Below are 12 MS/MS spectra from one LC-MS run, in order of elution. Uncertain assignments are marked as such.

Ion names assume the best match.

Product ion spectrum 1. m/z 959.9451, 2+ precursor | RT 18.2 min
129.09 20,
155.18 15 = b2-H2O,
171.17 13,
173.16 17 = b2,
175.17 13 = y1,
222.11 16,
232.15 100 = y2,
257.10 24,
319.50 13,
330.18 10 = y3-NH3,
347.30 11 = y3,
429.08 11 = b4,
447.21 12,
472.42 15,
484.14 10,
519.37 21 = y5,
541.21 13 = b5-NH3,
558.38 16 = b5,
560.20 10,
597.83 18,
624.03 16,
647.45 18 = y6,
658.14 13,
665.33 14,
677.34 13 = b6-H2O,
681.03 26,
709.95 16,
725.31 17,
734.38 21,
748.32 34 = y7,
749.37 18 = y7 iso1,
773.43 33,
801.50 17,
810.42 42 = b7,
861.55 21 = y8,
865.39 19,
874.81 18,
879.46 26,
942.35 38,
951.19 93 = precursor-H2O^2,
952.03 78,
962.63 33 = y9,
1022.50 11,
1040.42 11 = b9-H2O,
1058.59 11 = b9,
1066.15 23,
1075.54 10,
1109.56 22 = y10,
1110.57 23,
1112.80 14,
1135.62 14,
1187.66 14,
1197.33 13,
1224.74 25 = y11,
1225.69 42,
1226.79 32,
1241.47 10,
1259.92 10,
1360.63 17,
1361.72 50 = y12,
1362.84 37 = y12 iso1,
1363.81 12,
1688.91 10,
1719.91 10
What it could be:
#1 ATQQQ(+0.98)HDFTLTQTADGR 70%
#2 ATQ(+0.98)QQHDFTLTQTADGR 20%
#3 ATQQ(+0.98)QHDFTLTQTADGR 5%
The site of the modification is ambiguous.

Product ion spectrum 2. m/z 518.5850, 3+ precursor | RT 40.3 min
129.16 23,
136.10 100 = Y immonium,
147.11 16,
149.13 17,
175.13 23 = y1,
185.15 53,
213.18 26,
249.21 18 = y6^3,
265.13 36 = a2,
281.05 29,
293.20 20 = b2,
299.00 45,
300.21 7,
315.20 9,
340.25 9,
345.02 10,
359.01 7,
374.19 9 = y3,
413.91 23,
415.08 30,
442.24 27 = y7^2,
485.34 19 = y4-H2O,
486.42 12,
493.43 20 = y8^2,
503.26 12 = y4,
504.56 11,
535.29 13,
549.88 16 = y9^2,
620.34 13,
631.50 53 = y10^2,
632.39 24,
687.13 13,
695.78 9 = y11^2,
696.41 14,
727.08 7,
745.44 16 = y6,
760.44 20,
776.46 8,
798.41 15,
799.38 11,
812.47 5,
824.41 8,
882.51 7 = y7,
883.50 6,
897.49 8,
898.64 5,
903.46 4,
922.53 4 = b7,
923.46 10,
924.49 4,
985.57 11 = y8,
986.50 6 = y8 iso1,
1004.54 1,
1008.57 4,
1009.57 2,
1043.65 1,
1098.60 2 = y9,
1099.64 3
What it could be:
#1 YEYLCHLEEAKR 90%

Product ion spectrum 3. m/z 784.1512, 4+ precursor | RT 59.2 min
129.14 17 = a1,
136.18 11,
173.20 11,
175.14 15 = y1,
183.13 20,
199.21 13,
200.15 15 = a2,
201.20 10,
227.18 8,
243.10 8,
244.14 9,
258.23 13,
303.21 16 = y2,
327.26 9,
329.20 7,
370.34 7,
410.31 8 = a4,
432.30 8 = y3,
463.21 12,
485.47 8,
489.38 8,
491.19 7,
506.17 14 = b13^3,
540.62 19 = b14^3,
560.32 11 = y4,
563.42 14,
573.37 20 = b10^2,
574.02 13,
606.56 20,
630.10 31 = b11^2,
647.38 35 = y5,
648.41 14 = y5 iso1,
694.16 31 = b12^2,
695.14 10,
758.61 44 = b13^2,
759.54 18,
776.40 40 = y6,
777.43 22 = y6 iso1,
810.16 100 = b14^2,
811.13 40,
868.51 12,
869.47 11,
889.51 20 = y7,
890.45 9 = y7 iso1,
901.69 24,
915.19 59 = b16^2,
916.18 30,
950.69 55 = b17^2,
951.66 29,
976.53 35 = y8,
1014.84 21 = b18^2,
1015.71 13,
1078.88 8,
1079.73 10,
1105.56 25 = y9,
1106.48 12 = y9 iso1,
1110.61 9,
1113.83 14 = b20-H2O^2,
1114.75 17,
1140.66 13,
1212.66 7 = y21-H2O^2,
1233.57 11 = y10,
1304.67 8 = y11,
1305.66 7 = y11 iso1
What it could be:
#1 RAPLRPEVPEIQECPIAQESLESQEQR isolated at M+1 90%

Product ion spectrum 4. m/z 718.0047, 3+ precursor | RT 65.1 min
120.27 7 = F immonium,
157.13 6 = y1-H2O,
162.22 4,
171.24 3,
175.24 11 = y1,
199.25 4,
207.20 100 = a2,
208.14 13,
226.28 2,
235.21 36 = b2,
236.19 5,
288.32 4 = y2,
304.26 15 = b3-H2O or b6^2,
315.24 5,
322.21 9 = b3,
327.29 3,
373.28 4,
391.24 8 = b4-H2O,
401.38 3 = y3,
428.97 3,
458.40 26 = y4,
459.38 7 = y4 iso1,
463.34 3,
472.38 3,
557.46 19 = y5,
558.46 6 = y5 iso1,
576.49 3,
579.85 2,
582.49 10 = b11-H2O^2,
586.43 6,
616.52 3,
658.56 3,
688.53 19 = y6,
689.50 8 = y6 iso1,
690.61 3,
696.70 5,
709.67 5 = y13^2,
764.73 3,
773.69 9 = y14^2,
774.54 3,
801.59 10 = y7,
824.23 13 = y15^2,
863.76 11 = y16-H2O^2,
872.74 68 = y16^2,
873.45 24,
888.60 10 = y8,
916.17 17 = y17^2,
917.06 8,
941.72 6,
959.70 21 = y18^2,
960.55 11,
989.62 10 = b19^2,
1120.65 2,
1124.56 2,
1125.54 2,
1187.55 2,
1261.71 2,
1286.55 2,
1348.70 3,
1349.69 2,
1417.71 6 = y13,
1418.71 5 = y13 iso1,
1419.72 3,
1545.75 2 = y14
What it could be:
#1 SFSSPTQCSH[+15.9949]CT[-18.0106]SLMVGLIR 30%

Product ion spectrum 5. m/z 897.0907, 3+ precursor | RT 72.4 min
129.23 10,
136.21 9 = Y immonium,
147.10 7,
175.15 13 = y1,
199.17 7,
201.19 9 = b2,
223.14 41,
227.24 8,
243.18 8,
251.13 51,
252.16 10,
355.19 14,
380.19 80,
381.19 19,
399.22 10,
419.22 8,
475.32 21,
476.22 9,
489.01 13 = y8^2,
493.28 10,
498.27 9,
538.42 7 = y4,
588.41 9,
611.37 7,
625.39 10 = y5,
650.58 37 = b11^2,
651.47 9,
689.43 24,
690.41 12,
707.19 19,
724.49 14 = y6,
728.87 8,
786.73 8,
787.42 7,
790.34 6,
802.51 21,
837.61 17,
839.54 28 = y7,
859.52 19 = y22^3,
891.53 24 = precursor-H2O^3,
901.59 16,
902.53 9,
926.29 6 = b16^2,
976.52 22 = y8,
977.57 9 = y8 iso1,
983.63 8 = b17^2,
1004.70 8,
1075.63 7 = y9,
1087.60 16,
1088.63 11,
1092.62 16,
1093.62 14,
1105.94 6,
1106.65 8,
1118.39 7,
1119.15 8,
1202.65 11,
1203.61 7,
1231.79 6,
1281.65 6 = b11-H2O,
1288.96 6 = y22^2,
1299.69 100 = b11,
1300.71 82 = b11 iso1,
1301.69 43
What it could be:
#1 ISM[+15.9949]FCHVE[-18.0106]PEQVICVHDVSSIYR 15%
#2 ISM[+15.9949]FCHVEPE[-18.0106]QVICVHDVSSIYR 15%
The site of the modification is ambiguous.

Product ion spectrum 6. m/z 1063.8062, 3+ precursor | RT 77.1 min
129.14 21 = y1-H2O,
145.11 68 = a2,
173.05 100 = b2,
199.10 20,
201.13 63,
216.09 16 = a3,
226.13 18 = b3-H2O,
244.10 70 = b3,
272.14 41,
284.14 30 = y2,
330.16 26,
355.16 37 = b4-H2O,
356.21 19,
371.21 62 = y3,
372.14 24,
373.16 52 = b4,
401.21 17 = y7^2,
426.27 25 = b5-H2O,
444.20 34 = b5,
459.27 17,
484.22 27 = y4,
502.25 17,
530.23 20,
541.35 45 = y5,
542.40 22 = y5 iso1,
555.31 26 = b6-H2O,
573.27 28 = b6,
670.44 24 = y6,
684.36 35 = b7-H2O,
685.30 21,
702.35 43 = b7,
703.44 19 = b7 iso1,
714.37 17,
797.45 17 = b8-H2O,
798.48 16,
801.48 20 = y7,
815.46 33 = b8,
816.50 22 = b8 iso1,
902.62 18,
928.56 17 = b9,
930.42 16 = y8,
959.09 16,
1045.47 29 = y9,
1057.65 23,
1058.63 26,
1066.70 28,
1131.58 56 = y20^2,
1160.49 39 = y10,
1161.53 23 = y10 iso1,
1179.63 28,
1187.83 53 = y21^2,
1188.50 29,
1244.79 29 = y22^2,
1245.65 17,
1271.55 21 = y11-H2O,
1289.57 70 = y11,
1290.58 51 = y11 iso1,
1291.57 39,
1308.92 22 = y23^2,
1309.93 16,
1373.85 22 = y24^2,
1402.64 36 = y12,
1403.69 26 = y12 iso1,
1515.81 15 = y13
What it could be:
#1 TAAEAEEILENTN(+0.98)GDDLIEDDEMEGISHK 65%
#2 TAAEAEEILEN(+0.98)TNGDDLIEDDEMEGISHK 15%
#3 TAAEAEEILENTNGDDLIEDDEMEGISHK isolated at M+1 10%

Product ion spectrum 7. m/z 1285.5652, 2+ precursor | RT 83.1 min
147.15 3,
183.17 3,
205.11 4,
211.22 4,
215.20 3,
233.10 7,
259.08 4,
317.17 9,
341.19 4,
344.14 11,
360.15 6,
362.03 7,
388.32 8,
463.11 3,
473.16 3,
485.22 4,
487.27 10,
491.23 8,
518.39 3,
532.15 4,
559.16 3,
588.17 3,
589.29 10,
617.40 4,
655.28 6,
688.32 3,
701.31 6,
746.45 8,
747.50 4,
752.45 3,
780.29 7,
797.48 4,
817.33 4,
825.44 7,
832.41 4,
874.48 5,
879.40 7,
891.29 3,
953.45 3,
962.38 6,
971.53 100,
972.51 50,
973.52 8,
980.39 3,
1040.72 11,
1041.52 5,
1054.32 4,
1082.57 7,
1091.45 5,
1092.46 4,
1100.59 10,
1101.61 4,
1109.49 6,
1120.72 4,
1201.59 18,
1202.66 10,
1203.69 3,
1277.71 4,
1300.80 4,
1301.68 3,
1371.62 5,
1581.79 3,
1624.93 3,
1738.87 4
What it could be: no reliable match

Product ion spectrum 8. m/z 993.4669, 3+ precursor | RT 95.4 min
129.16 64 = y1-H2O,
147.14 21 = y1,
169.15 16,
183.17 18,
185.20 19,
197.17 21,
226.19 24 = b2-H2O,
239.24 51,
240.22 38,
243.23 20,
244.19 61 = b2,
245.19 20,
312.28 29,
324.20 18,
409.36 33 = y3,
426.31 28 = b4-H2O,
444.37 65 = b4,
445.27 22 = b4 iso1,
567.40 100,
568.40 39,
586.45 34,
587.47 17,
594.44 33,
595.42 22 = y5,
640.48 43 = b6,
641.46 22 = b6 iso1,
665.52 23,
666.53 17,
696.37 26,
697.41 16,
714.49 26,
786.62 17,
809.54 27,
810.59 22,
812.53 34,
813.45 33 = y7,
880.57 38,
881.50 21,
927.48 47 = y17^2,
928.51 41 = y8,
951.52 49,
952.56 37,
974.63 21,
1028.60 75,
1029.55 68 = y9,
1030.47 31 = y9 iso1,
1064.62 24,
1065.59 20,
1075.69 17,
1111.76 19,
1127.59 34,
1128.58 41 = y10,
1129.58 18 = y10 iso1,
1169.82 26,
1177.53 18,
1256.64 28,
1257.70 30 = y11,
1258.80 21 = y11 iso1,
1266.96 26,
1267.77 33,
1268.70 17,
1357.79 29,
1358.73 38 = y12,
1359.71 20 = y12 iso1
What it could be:
#1 KDSLPVCPVDASGCFTTEVTDFAGQ[+0.9840]YVK 75%
#2 KDSLPVCPVDASGCFTTEVTDFAGQYVK isolated at M+1 5%
The 1 Da shift has two readings: isotope or deamidation.

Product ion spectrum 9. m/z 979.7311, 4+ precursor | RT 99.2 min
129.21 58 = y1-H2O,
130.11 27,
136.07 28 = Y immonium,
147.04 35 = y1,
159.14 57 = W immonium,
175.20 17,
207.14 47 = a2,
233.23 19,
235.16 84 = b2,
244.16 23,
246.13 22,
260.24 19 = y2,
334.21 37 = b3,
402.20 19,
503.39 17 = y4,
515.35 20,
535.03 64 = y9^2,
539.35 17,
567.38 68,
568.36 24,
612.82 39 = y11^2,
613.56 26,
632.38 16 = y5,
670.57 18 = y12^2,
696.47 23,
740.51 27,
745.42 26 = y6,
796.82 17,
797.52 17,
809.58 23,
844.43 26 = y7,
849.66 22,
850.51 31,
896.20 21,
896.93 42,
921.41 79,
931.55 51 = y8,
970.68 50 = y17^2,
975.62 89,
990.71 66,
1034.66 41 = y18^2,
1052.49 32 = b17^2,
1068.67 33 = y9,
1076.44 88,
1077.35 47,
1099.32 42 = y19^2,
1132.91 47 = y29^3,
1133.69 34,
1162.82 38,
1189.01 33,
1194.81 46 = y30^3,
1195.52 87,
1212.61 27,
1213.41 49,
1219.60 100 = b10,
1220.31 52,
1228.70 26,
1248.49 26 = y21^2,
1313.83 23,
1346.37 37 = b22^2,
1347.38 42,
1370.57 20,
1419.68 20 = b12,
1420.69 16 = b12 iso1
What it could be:
#1 AYVWDNNKDLAEWLEKQLTEEDGVHSVIEENIK isolated at M+1 70%
#2 AYVWDNN(+0.98)KDLAEWLEKQLTEEDGVHSVIEENIK 5%
#3 AYVWDN(+0.98)NKDLAEWLEKQLTEEDGVHSVIEENIK 5%

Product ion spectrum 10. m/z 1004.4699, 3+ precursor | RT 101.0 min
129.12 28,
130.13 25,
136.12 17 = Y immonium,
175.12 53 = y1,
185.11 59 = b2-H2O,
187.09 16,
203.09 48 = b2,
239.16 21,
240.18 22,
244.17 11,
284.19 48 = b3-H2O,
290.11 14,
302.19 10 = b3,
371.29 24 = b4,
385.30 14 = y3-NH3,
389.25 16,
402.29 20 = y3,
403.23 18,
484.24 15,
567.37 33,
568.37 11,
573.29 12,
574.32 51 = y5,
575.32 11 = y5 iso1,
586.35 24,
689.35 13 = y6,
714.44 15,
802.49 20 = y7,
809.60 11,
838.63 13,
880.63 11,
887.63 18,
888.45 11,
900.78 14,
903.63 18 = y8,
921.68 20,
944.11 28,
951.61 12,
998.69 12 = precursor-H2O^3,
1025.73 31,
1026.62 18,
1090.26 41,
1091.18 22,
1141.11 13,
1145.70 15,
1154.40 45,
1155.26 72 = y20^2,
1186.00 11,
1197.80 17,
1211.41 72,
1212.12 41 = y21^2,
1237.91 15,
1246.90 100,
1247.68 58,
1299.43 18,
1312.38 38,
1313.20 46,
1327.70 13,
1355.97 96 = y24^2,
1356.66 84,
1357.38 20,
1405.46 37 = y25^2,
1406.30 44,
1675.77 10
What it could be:
#1 TTVS[-18.0106]M[+15.9949]ALEEYLVCHGIPCYTLDGDNIR 35%

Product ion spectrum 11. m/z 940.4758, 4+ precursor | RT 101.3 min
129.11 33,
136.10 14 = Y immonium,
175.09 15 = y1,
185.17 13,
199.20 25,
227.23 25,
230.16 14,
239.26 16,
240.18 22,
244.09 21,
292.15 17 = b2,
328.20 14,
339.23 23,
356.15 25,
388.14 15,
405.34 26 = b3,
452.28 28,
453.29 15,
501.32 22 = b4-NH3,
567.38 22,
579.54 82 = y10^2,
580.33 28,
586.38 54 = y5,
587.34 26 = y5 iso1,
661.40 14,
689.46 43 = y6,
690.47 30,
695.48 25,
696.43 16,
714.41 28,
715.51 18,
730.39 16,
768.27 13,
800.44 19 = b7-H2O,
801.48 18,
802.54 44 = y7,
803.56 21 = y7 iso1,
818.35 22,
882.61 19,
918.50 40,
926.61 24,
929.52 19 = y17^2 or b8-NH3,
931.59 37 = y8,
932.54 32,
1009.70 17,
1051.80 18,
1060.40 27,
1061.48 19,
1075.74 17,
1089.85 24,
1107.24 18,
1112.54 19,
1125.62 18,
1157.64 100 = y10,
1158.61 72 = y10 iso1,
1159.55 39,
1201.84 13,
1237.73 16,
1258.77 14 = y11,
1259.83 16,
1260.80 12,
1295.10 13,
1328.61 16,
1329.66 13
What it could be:
#1 QYLLTQAQPGPWEYHSAVLTSQTPEEICANIIR isolated at M+2 90%

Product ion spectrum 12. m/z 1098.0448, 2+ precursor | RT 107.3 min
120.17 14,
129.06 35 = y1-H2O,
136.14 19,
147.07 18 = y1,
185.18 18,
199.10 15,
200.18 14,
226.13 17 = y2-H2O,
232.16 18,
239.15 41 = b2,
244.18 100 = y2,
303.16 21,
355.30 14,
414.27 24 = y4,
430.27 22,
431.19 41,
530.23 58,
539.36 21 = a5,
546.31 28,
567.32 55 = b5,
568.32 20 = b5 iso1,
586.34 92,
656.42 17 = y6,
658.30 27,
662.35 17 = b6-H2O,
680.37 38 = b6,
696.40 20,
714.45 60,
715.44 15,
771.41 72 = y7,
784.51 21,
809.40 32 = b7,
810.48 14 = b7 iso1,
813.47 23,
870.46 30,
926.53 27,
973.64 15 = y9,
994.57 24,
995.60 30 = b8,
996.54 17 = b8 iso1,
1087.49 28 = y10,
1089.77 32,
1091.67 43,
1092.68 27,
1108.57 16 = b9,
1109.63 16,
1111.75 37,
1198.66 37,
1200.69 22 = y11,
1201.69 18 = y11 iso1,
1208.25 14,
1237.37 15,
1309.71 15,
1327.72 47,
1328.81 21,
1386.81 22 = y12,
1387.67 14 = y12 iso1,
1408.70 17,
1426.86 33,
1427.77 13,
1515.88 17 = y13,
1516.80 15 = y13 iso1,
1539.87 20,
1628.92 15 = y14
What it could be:
#1 HTDNVIQ(+0.98)WLNAMDEIGLPK 99%
Precursor mass error: +1.0 ppm

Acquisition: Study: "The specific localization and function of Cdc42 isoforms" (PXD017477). In terms of species, the sample is from Homo sapiens. Sample conditions: strain: HEK; material: cell lysate; extract: GFP-Trap immunoprecipitation, on-bead trypsin/LysC digest; time: 2 days after transfection. Protein digestion was performed with trypsin. MS instrument: Orbitrap Fusion | fragmentation: HCD. Low-resolution MS/MS; allow 0.5 m/z on fragment masses.